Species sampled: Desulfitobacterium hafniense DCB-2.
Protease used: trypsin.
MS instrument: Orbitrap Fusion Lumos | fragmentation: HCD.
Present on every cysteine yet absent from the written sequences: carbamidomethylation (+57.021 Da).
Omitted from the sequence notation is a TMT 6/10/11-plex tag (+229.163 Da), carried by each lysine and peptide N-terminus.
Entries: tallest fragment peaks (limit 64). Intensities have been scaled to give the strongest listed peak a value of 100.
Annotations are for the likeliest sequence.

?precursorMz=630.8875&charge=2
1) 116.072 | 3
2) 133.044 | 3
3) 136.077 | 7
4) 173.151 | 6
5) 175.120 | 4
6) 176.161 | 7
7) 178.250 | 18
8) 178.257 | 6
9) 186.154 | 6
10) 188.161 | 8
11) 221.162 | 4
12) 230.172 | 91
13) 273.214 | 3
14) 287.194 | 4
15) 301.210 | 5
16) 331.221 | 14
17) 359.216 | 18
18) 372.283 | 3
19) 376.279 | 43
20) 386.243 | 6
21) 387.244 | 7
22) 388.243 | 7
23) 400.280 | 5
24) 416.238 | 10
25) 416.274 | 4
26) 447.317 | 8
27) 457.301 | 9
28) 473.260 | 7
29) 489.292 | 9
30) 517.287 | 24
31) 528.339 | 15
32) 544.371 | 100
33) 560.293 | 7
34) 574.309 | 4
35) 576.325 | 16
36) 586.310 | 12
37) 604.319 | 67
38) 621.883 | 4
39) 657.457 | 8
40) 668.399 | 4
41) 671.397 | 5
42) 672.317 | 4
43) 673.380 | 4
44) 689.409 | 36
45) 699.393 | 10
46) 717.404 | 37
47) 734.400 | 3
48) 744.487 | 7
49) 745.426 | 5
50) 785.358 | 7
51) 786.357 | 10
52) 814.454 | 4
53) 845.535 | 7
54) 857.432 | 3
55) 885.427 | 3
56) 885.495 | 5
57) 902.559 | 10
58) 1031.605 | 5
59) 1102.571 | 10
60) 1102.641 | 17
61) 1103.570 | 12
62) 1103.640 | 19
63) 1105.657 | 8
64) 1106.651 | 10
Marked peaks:
  544.371 y3
  230.172 tag ion
  604.319 b4
  376.279 y1
  717.404 b5
  689.409 a5
  517.287 b3
  359.216 b1
  576.325 a4
  331.221 a1
  586.310 b4-H2O
  902.559 y7
  416.238 b2
  699.393 b5-H2O
  489.292 a3
  657.457 y4
  447.317 y2
  845.535 y6
  388.243 a2
  744.487 y5
  885.495 b7
  814.454 b6
  621.883 p-H2O++
ID: EGTSIPAK, 0.99
Chemical formula: C50[13C]8H99N11[15N]2O17; Bonds covered: 7 of 7; Species: Desulfitobacterium hafniense; Neutral mass: 1259.760 Da; Stretches of unproven order: none